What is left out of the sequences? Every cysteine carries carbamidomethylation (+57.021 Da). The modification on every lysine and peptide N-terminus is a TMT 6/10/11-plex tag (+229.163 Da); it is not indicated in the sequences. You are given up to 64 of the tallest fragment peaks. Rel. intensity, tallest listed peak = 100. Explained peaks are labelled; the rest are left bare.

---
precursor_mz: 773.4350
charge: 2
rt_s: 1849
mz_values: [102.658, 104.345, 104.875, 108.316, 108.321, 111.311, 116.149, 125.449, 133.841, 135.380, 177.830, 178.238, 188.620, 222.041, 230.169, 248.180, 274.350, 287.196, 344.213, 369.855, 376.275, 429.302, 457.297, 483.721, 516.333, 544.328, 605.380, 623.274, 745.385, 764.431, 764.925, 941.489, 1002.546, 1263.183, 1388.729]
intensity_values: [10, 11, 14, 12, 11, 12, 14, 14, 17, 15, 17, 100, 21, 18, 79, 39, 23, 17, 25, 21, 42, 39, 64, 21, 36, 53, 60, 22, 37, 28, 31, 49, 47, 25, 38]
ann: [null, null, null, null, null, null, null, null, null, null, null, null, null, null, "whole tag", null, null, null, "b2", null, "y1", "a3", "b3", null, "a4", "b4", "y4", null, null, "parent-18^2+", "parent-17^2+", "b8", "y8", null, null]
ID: GGLSPANDTGAK
Conf.: 0.99
Modified residues: only the fixed ones; Molecular formula: C60[13C]8H114N16[15N]2O22; Precursor mass error: -0.6 ppm; Intensity explained: 51%; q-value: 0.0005; Organism: Felis catus; Precursor neutral mass: 1544.855 Da; Order not fixed by the main ion series: G1-G2, P5-D8, T9-A11

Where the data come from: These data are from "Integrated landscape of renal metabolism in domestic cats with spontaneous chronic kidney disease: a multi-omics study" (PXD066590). Taxonomy: Felis catus. Sample conditions: material: kidney cortex. The enzyme used for digestion was trypsin. MS/MS acquired on Orbitrap Fusion Lumos.